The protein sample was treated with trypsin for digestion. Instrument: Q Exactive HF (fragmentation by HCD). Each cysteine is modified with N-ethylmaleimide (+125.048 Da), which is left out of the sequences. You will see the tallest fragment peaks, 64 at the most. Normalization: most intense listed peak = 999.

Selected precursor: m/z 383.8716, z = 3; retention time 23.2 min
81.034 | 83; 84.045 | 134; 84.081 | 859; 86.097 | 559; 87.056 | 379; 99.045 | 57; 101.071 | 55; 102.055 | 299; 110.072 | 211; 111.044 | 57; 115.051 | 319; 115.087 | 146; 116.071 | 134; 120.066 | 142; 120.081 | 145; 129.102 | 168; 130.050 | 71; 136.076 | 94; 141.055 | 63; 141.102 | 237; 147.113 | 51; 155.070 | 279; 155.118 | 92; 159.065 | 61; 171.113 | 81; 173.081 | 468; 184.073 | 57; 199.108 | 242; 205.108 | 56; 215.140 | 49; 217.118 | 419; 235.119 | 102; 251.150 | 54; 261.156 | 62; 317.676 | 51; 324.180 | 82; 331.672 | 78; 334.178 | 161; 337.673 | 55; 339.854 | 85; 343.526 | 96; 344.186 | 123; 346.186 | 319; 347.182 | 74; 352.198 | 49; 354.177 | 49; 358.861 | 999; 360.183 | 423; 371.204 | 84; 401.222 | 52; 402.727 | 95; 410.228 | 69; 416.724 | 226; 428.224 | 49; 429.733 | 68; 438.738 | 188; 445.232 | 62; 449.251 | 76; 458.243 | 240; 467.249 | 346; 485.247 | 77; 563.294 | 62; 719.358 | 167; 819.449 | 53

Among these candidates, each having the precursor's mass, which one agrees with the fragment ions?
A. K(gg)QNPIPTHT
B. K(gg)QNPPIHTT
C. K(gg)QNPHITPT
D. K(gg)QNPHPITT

C, peptide K(gg)QNPHITPT. The b and y ions that match come to 3 for A, 3 for B, 8 for C and 5 for D.

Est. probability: 99%
Fragment annotation:
84.05,Q-NH3 immonium
86.10,L/I immonium
87.06,N immonium
101.07,Q immonium
102.06,y1-H2O
110.07,H immonium
120.07,y1
199.11,y2-H2O
217.12,y2
324.18,y6-H2O²⁺
352.20,int HIT
354.18,b2-NH3
360.18,b5²⁺
371.20,b2
416.72,b6²⁺
445.23,y8-H2O²⁺
449.25,int PHIT
458.24,b7-H2O²⁺
467.25,b7²⁺
485.25,b3
719.36,b5